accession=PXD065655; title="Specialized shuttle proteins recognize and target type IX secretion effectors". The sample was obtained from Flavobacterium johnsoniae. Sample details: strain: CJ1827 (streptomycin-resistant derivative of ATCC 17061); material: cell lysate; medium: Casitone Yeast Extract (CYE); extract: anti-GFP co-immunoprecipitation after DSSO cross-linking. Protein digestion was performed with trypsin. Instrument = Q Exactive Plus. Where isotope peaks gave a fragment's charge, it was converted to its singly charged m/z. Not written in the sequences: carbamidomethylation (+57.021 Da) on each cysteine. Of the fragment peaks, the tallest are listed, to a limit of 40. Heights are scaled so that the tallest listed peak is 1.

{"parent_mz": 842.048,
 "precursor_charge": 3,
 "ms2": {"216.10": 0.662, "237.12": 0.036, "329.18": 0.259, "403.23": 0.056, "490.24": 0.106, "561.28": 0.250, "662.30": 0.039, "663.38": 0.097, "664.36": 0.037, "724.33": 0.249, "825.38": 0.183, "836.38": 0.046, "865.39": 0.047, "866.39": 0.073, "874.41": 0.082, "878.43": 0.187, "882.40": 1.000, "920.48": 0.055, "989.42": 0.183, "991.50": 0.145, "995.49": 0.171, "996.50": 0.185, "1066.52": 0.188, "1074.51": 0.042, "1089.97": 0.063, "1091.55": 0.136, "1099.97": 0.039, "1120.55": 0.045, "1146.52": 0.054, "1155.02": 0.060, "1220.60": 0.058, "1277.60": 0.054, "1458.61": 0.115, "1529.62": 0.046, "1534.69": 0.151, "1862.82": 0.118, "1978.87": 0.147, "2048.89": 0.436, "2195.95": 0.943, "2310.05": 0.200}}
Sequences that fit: unassigned